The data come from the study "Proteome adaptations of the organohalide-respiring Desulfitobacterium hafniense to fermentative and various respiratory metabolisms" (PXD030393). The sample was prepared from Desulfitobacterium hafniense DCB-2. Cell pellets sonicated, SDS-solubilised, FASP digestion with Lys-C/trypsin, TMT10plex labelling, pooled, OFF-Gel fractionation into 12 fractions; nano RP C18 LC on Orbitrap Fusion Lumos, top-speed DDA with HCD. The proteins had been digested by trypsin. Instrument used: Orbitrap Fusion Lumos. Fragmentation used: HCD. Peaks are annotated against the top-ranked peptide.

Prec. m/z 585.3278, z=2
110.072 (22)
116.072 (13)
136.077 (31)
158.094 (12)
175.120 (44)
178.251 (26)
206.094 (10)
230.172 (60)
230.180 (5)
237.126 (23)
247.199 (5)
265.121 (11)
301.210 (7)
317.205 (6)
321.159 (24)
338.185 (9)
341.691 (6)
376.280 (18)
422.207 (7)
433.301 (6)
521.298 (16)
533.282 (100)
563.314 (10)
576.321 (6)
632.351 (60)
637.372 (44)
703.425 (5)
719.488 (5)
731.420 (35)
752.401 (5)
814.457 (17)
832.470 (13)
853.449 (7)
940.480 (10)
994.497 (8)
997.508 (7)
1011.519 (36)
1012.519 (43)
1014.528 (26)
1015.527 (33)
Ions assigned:
175.12 → y1+ +R
338.19 → y2+ +Y
637.37 → y5+ +VVT
752.40 → y6+ +D
853.45 → y7+ +T
317.21 → b1+ +[TMT6plex]-S
533.28 → b3+ +TD
632.35 → b4+ +V
731.42 → b5+ +V
832.47 → b6+ +T
158.09 → y1-NH3+
321.16 → y2-NH3+
422.21 → y3-NH3+
814.46 → b6-H2O+
703.43 → a5+
576.32 → prec-H2O++
237.13 → internal TY-CO
265.12 → internal TY
136.08 → Y immonium
230.17 → tag ion
Matches:
- [TMT6plex]-STDVVTYR (confidence 0.99)
PTMs: a TMT 6/10/11-plex tag on the N-terminus | Elemental formula: C48[13C]4H85N12[15N]O17 | Monoisotopic mass: 1168.6291 Da | Explained intensity: 62% | Cleavages seen: 7 of 7 | Source protein: Mini-ribonuclease 3 (mrnC, Q250Q5) | Location: 85-92 | Order taken from the database: none